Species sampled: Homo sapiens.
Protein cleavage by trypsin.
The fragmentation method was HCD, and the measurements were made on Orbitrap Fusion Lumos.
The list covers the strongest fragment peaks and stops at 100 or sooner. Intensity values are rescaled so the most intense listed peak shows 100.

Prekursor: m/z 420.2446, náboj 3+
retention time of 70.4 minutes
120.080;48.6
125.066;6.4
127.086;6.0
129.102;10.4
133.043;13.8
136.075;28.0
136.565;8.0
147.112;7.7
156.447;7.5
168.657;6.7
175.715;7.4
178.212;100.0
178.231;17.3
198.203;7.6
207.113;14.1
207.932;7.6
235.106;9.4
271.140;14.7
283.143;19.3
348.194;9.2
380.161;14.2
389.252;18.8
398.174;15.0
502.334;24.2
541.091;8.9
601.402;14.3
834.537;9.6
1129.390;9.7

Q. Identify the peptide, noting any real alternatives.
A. FYSFLVLK[GG]K
ID confidence: 98%
Close rivals: n/a

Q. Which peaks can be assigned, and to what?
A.
147.11	y1
389.25	y2
502.33	y3
601.40	y4
398.17	b3
129.10	y1-H2O
380.16	b3-H2O
283.14	a2
207.11	int SF-CO
235.11	int SF
348.19	int SFL
120.08	immonium F
136.08	immonium Y

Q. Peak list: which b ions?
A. b3.

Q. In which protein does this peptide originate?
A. Double-strand-break repair protein rad21-like protein 1 (RAD21L1, Q9H4I0), residues 522 to 530; it is shared, with other genes numbering 1.

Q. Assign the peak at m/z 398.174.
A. That peak, m/z 398.174, is b3: the first 3 residues (FYS), charge 1+.